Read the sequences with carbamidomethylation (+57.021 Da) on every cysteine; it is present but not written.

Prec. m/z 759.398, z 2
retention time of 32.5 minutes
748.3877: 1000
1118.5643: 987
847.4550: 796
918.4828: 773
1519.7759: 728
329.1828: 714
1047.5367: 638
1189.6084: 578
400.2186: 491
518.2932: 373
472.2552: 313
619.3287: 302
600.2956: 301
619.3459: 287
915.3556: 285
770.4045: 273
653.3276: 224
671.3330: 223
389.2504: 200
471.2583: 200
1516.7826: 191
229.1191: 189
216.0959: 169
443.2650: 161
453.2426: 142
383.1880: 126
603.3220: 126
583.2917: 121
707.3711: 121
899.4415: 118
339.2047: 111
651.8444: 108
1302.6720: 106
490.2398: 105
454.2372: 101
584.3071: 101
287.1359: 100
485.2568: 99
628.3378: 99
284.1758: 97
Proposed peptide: SQLAAEAVETETLR
Probability: 99%
PTMs: none; Chemical formula: C63H108N18O25; Theoretical neutral mass: 1516.7733 Da; Share of listed intensity explained: 76%; Bonds covered: 10 of 13; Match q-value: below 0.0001; Protein match: histidine kinase (kdpD, A0A0H3C8H5); Residues the ladder does not order: S1-Q2, T12-R14
Peak annotations: 216.0959 b2+, 229.1191 internal VE, 329.1828 b3+, 383.1880 b4-NH3+, 389.2504 y3+, 400.2186 b4+, 453.2426 b5-H2O+, 454.2372 b5-NH3+, 471.2583 b5+, 518.2932 y4+, 600.2956 b6+, 619.3459 y5+, 651.8444 y12++, 653.3276 b7-H2O+, 671.3330 b7+, 707.3711 y13-NH3++, 748.3877 y6+, 770.4045 b8+, 847.4550 y7+, 899.4415 b9+, 918.4828 y8+, 1047.5367 y9+, 1118.5643 y10+, 1189.6084 y11+, 1302.6720 y12+

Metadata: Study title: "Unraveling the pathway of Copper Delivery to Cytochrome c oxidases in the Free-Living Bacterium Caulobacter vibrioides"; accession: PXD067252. Origin (species): Caulobacter vibrioides NA1000. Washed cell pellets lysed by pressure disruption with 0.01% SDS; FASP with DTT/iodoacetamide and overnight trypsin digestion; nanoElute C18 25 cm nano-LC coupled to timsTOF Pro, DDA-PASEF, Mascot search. Sample conditions: strain: NA1000; material: whole cells. Proteolysis was carried out with trypsin. Instrument | timsTOF Pro.